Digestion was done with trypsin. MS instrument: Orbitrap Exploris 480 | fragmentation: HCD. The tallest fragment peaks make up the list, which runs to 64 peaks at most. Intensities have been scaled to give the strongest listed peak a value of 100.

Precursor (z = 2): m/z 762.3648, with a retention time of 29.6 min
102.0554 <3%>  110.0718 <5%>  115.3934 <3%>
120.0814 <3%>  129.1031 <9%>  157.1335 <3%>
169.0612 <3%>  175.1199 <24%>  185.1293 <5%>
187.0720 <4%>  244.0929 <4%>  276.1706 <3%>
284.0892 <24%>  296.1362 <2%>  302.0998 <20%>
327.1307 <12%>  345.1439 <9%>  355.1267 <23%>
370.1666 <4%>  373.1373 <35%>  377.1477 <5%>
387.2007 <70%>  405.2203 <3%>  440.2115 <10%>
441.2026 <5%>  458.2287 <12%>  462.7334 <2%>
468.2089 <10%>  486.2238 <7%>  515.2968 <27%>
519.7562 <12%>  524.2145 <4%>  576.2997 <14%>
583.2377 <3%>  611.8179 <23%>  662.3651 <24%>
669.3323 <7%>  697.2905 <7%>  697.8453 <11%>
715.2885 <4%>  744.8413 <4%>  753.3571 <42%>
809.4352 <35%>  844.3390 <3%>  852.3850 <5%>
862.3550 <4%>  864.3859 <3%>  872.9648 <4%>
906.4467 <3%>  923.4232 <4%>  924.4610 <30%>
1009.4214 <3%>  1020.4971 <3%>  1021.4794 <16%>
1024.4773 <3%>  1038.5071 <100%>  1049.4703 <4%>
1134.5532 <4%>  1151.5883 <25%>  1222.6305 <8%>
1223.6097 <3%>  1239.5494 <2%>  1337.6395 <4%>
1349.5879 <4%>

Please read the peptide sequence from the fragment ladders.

Precursor at m/z 762.3648 and 2+, hence neutral mass 1522.715 Da.

y ladder from the C-terminus, baseline water + proton = 19.018:
y1 175.1199: +156.1021 = R
y3 387.2007: +212.0808 = possibly D + P
y4 515.2968: +128.0961 = K
y5 662.3651: +147.0683 = F
y6 809.4352: +147.0701 = F
y7 924.4610: +115.0258 = D
y8 1038.5071: +114.0461 = N
y9 1151.5883: +113.0812 = L/I
y10 1222.6305: +71.0422 = A
Step from the final y ion to the whole peptide (MH+): 301.09 = possibly D + W

b series from the N-terminal end, starting value H+ (1.007):
b 187.0720: +186.0647 = possibly W, or A + D, or E + G
b 302.0998: +115.0278 = D
b 373.1373: +71.0375 = A
b 486.2238: +113.0865 = L/I
b 715.2885: +229.0647 = possibly D + N
b 862.3550: +147.0665 = F
b 1009.4214: +147.0664 = F

These steps get as far as <186.0647>DALNDFFK<212.0808>R, leaving the gaps open. Each L may be isoleucine.

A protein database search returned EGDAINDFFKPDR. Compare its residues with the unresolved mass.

The gap of 186.0647 is EG, calculated 186.064.
The gap of 212.0808 is PD, calculated 212.080.
Calculated mass 1522.705 Da; observed 1522.715 Da.

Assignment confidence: very strong, 99%
Assigned peaks: 102.06: a_1; 120.08: Imm-F; 157.13: AI-CO internal; 169.06: b_2-H2O; 175.12: y_1; 185.13: AI internal; 187.07: b_2; 244.09: GDA internal; 276.17: FK internal; 284.09: b_3-H2O; 302.10: b_3; 345.14: a_4; 355.13: b_4-H2O; 373.14: b_4; 377.15: NDF internal; 387.20: y_3; 405.22: y_6++; 458.23: a_5; 462.73: y_7++; 468.21: b_5-H2O; 486.22: b_5; 515.30: y_4; 519.76: y_8++; 524.21: NDFF internal; 576.30: y_9++; 583.24: b_6-NH3; 611.82: y_10++; 662.37: y_5; 669.33: y_11++; 697.85: y_12++; 715.29: b_7; 753.36: parent-H2O++; 809.44: y_6; 862.36: b_8; 906.45: y_7-H2O; 924.46: y_7; 1009.42: b_9; 1020.50: y_8-H2O; 1021.48: y_8-NH3; 1038.51: y_8; 1134.55: y_9-NH3; 1151.59: y_9; 1222.63: y_10